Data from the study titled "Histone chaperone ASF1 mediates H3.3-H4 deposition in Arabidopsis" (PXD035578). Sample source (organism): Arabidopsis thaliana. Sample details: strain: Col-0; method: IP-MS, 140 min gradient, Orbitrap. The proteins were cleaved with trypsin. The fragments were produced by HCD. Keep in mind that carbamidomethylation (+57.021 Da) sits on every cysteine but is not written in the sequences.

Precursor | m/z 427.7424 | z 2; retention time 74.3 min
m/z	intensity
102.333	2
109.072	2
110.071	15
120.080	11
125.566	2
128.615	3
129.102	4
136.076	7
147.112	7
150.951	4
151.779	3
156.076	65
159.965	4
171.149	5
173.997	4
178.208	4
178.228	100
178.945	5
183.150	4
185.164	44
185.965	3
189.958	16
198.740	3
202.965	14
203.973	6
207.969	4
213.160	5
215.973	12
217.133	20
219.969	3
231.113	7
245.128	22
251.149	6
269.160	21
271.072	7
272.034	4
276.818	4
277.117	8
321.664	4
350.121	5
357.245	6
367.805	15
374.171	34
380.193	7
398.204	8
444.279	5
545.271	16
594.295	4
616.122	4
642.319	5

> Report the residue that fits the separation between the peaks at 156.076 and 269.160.
Peak-to-peak difference 113.084; matches leucine or isoleucine (L/I), residue mass 113.084.

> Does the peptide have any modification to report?
No reportable modification.

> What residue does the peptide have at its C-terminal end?
Histidine (H)

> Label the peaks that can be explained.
{"156.076": "y1", "269.160": "y2", "398.204": "y3", "545.271": "y4", "642.319": "y5", "321.664": "y5^2+", "213.160": "b2", "251.149": "y2-18", "380.193": "y3-18", "185.164": "a2", "374.171": "PFE internal", "110.071": "imm(H)", "120.080": "imm(F)"}

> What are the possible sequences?
IVPFELH 98%

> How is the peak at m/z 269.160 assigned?
Identity of m/z 269.160: y2 - the last 2 residues (LH), charge 1+.

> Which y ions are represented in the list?
y1, y2, y3, y4 and y5.

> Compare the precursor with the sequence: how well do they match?
Theory gives m/z 427.7422; the error is then +0.5 ppm.